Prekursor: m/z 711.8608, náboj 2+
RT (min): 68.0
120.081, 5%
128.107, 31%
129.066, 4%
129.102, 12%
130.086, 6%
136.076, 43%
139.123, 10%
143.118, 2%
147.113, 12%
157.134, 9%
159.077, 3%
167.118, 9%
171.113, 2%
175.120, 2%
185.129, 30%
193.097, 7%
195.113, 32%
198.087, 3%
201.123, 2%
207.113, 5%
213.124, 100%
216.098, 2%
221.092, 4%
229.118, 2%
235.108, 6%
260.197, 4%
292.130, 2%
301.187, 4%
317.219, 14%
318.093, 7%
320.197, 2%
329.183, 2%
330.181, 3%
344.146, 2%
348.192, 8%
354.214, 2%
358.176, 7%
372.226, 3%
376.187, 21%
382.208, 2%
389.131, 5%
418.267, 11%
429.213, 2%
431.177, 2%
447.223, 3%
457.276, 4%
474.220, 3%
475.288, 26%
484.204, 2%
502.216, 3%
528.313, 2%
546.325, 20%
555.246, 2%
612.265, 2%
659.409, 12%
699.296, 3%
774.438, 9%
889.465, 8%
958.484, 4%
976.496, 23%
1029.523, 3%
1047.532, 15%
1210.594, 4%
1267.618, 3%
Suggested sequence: [Acetyl]-LGYASDDLAGTGLK
Confidence in the match: 0.80
Observed mass: 1421.707 Da
Labelled peaks: 128.107 a1 | 129.066 int(AG) | 129.102 y1-H2O | 130.086 y1-NH3 | 136.076 Y immonium | 143.118 int(GL-CO) | 147.113 y1 | 159.077 int(AS) | 171.113 int(GL) | 185.129 a2 | 193.097 int(GY-CO) | 195.113 b2-H2O | 198.087 int(GTG-H2O) | 201.123 int(DL-CO) | 207.113 int(YA-CO) | 213.124 b2 | 216.098 int(GTG) | 221.092 int(GY) | 229.118 int(DL) | 235.108 int(YA) | 260.197 y2 | 292.130 int(GYA) | 317.219 y3 | 318.093 int(SDD) | 329.183 int(GTGL) | 344.146 int(DDL) | 348.192 a3 | 358.176 b3-H2O | 376.187 b3 | 389.131 int(ASDD) | 418.267 y4 | 429.213 b4-H2O | 431.177 int(SDDL) | 447.223 b4 | 457.276 y5-H2O | 475.288 y5 | 528.313 y6-H2O | 546.325 y6 | 659.409 y7 | 774.438 y8 | 889.465 y9 | 958.484 y10-H2O | 976.496 y10 | 1029.523 y11-H2O | 1047.532 y11 | 1210.594 y12 | 1267.618 y13

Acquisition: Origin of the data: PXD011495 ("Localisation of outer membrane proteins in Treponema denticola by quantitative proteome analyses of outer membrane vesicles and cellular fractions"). The sample material stems from Treponema denticola ATCC 35405. Sample conditions: strain: ATCC 35405. The protease here was trypsin. Spectra from Q Exactive, fragmentation method HCD.